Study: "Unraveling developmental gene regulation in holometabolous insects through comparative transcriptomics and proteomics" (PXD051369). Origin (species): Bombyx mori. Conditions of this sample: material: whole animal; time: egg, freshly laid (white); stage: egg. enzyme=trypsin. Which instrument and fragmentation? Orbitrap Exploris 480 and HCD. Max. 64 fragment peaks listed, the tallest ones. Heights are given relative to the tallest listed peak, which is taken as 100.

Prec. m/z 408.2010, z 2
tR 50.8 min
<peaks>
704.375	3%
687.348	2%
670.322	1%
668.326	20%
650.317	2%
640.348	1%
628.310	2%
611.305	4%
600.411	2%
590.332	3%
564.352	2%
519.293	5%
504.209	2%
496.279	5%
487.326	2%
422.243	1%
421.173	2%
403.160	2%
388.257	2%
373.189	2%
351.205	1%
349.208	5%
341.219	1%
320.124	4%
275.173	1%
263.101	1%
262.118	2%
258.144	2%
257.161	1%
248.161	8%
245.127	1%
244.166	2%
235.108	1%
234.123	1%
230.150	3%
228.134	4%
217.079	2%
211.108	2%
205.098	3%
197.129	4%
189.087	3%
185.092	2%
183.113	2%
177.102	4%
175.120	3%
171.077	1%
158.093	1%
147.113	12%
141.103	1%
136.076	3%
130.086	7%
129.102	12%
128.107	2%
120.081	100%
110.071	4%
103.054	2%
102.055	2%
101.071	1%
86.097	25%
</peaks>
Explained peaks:
120.081	Imm-F
129.102	y1-H2O
130.086	y1-NH3
147.113	y1
177.102	a2
205.098	b2
230.150	y2-H2O
235.108	int(DF-CO)
248.161	y2
263.101	int(DF)
320.124	b3
349.208	y3
421.173	int(GDFT)
496.279	y4
611.305	y5
650.317	y6-H2O
668.326	y6
Putative peptide: FGDFTTK
Posterior probability: 99%
PTMs: none
Precursor error: +1.6 ppm
Explained intensity: 64%
Cleavages seen: 6 of 6
Taxon: Bombyx mori
Order not shown by the fragments: none